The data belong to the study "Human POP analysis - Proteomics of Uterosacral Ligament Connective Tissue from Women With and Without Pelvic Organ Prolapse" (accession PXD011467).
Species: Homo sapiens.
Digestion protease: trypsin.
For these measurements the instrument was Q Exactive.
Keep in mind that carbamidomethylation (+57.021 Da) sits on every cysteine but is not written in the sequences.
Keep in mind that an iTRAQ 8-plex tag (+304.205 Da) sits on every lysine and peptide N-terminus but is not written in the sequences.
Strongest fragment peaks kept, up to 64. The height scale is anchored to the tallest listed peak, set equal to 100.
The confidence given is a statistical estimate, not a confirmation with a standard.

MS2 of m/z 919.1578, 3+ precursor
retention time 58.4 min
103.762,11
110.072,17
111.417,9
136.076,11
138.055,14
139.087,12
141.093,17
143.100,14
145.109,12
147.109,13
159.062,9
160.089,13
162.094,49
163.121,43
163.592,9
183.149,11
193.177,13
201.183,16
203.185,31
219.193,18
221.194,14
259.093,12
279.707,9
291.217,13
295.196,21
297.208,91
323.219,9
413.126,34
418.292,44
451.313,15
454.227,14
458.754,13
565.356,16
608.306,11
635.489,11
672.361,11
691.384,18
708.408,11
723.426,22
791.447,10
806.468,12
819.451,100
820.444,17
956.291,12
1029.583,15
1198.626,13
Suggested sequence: LGTDQPLDQATISLQM(+15.99)GTNK
Estimated probability: 0.90
Other possibilities: none close
PTMs: oxidation on M16
Monoisotopic mass: 2754.4683 Da
Intensity explained: 29%
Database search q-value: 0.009
Protein match: Calponin-1 (CNN1, P51911)
Location: 193-212
Species: Homo sapiens
Measured neutral mass: 2754.452 Da
Fragment matches: 418.292 = b1; 451.313 = y1; 454.227 = internal DQPL; 565.356 = y2; 691.384 = b4; 723.426 = y4; 791.447 = a5; 819.451 = b5; 1029.583 = b7; 1198.626 = y8